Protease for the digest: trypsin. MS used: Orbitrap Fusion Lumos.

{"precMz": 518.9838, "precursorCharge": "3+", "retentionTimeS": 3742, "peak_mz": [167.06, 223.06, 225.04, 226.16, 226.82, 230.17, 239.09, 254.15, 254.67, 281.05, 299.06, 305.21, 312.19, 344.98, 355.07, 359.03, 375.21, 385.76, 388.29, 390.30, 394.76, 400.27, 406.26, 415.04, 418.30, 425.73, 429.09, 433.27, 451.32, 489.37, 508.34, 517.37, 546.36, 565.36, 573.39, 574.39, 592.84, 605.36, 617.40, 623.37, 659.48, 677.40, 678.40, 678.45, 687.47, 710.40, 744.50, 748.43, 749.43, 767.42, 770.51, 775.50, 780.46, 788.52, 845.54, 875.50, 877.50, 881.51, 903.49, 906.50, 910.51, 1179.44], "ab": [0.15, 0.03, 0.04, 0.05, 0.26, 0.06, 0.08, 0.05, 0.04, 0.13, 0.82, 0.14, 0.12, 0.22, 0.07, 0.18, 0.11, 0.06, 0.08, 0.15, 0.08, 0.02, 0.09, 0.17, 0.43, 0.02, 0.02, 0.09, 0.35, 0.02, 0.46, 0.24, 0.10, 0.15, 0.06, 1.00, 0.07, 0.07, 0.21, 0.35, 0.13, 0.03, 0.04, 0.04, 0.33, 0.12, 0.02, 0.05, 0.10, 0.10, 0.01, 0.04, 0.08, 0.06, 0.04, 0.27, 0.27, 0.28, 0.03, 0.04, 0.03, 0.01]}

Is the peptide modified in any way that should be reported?
Yes. Modification list: a TMTpro tag on the N-terminus, deamidation on N8 and a TMTpro tag on K10.

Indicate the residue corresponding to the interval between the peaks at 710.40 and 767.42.
The residue mass of glycine (G) is 57.02, which matches the gap of 57.02.

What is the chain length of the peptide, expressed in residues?
The peptide is 10 residues long.

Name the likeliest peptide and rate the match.
(+304.21)-IVGITGSN(+0.98)GK(+304.21) - secure, 99%

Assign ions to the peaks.
y1 451.32; y1^2 226.16; y2 508.34; y2^2 254.67; y3 623.37; y3^2 312.19; y4 710.40; y5 767.42; b1 418.30; b2 517.37; b3 574.39; b4 687.47; b5 788.52; b6 845.54; y3-18 605.36; y5-18^2 375.21; y6-18^2 425.73; b5-18 770.51; a1 390.30; a2 489.37; a4 659.48; intact tag 305.21

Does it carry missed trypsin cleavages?
The peptide contains none.

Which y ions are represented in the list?
y1, y2, y3, y4 and y5.